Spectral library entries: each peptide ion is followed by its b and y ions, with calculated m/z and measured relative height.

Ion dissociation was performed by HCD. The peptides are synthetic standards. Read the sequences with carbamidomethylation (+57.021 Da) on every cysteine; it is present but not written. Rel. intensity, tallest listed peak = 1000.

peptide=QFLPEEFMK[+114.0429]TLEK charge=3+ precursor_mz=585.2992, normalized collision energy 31
147.113 140 y1, 276.134 60 b2, 276.155 60 y2, 366.716 20 y5 2+, 389.218 90 b3,
432.236 90 y6 2+, 490.287 200 y4, 505.771 100 y7 2+, 570.292 20 y8 2+, 615.314 30 b5,
634.813 10 y9 2+, 683.340 1000 y10 2+, 732.425 360 y5, 739.882 110 y11 2+, 744.356 70 b6,
863.466 290 y6, 891.425 40 b7, 1010.534 170 y7, 1022.465 20 b8, 1139.577 100 y8,
1268.619 40 y9, 1365.672 20 y10

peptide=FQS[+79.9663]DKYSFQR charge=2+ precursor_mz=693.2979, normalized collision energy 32
175.119 260 y1, 276.134 230 b2, 303.178 90 y2, 414.722 100 y6 2+, 450.246 160 y3,
472.235 30 y7 2+, 537.278 670 y4, 555.734 30 y8 2+, 558.160 10 b4, 700.341 1000 y5,
828.436 430 y6, 849.318 10 b6, 943.463 540 y7, 1110.462 70 y8

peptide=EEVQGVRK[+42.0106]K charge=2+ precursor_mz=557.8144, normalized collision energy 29
147.113 100 y1, 259.092 720 b2, 315.208 30 y5 2+, 317.218 90 y2, 358.161 140 b3,
379.238 260 y6 2+, 428.772 950 y7 2+, 473.319 220 y3, 486.219 40 b4, 493.293 230 y8 2+,
543.241 10 b5, 572.388 110 y4, 629.409 1000 y5, 757.468 790 y6, 798.410 50 b7,
856.536 370 y7, 968.516 90 b8, 985.579 30 y8